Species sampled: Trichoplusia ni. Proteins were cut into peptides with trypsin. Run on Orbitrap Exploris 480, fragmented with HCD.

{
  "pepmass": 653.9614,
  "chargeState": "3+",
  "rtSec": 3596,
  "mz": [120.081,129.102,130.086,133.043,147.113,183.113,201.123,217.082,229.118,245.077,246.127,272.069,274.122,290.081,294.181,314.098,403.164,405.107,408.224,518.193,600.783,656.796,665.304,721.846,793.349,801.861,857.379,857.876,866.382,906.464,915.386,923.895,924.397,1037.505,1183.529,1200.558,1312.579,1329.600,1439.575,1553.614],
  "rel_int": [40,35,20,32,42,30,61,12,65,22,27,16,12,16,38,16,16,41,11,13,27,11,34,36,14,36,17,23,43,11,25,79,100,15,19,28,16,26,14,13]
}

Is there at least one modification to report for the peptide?
Yes, namely carbamidomethylation on C4.

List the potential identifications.
IDEC[Carbamidomethyl]LEYMRNNNNFK
Confidence: 99%

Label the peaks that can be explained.
120.081 = F immonium; 129.102 = y1-H2O; 130.086 = y1-NH3; 133.043 = C(cam) immonium; 147.113 = y1; 201.123 = a2; 217.082 = internal DE-CO; 229.118 = b2; 245.077 = internal DE; 246.127 = internal C[Carbamidomethyl]L-CO; 272.069 = internal EC[Carbamidomethyl]-H2O; 274.122 = internal C[Carbamidomethyl]L; 290.081 = internal EC[Carbamidomethyl]; 294.181 = y2; 403.164 = internal EC[Carbamidomethyl]L; 405.107 = internal DEC[Carbamidomethyl]; 408.224 = y3; 518.193 = b4; 600.783 = y9²⁺; 656.796 = y10-NH3²⁺; 665.304 = y10²⁺; 721.846 = y11²⁺; 793.349 = y12-NH3²⁺; 801.861 = y12²⁺; 857.379 = y13-H2O²⁺; 857.876 = y13-NH3²⁺; 866.382 = y13²⁺; 915.386 = y14-NH3²⁺; 923.895 = y14²⁺; 924.397 = y14²⁺ iso1; 1183.529 = y9-NH3; 1200.558 = y9; 1312.579 = y10-NH3; 1329.600 = y10

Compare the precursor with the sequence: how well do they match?
The theoretical m/z is 653.9611, which gives an error of +0.5 ppm.

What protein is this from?
Conserved oligomeric Golgi complex subunit 3 (LOC113496363, A0A7E5VSN1), residues 195 to 209.